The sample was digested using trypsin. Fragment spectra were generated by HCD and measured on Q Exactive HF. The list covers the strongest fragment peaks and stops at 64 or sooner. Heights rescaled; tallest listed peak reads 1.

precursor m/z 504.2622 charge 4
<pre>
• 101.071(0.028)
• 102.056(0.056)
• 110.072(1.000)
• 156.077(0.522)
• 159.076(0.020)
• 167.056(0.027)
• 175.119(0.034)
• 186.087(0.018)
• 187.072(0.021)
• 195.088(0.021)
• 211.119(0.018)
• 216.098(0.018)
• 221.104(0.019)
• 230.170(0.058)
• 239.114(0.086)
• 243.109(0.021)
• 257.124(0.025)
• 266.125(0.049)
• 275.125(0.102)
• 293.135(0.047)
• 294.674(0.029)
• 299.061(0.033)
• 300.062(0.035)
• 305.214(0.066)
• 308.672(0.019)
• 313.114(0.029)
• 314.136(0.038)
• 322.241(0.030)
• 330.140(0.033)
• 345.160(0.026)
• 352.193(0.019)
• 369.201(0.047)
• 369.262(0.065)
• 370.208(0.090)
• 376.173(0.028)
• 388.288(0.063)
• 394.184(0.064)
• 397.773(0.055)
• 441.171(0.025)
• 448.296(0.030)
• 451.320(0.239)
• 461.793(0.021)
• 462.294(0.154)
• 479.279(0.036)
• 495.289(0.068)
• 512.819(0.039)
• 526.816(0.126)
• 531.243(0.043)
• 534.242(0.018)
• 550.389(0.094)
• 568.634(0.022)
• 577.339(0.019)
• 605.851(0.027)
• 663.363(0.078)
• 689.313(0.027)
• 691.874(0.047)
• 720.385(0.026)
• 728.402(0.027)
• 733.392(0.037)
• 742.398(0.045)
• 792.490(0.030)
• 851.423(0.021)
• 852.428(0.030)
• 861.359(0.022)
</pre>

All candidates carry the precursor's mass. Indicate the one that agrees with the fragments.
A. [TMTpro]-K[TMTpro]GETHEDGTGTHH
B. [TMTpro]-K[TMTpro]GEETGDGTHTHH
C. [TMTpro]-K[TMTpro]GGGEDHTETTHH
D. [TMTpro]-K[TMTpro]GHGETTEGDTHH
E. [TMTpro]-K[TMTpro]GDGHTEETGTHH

B

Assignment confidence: near certain, 99%
Identified fragments:
imm H	110.072
y1	156.077
b3^2+	462.294
b4^2+	526.816
y2-H2O	275.125
internal TH	239.114
b7^2+	663.363
tag ion	305.214
b1^2+	369.262
y3	394.184
imm E	102.056
b2^2+	397.773
y4^2+	266.125
b8^2+	691.874
y2	293.135
b9^2+	742.398
y4	531.243
b9-H2O^2+	733.392
y3-H2O	376.173
b6^2+	605.851
y6	689.313
y6^2+	345.160
y8	861.359
internal GE	187.072
internal TG	159.076
b5^2+	577.339
internal TH-H2O	221.104
internal TH-CO	211.119